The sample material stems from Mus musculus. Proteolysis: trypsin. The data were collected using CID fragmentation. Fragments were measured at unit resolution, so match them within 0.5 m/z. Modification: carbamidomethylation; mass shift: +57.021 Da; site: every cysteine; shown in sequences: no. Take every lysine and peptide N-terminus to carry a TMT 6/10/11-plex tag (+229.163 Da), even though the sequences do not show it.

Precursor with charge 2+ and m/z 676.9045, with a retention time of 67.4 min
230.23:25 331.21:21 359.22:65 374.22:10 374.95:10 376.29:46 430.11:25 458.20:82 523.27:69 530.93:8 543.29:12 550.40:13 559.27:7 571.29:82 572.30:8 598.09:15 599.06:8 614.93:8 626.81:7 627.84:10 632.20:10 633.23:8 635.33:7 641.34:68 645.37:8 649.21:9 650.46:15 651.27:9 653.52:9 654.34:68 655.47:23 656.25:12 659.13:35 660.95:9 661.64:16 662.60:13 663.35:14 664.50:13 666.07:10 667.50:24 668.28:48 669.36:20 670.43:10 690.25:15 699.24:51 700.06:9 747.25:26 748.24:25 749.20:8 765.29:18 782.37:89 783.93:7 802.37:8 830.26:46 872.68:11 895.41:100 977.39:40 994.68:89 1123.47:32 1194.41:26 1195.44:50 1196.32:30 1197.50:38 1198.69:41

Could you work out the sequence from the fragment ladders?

In neutral form, the 2+ precursor at m/z 676.9045 has a mass of 1351.794 Da.

We read the y series from the C-terminus, starting from water plus a proton (19.018):
y1 376.29: +357.27 = K(+229.16)
y2 523.27: +146.98 = F
y3 654.34: +131.07 = M
y4 782.37: +128.03 = Q
y5 895.41: +113.04 = L/I
y6 994.68: +99.27 = V
From the last y ion to the intact peptide (MH+): 358.12 = E with the terminal +229.16

The b ions, taken from the N-terminus, build up from a proton (1.007):
b1 359.22: +358.21 = E with the terminal +229.16
b2 458.20: +98.98 = V
b3 571.29: +113.09 = L/I
b4 699.24: +127.95 = Q
b5 830.26: +131.02 = M
b6 977.39: +147.13 = F
Subtract the last b ion from the whole peptide (MH+, less water): 357.40 = K(+229.16)

This spectrum was matched to EVIQMFK, which has a computed mass of 1351.794 Da. The mass differences alone cannot distinguish L from I.

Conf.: 99%
Fragment assignments: y5 = 895.41 | y6 = 994.68 | y4 = 782.37 | b2 = 458.20 | b3 = 571.29 | y2 = 523.27 | y3 = 654.34 | b1 = 359.22 | b4 = 699.24 | y1 = 376.29 | b5 = 830.26 | b6 = 977.39 | a2 = 430.11 | y3 13C = 655.47 | a1 = 331.21 | y4-NH3 = 765.29 | a3 = 543.29 | b4 13C = 700.06 | a5 = 802.37 | b3 13C = 572.30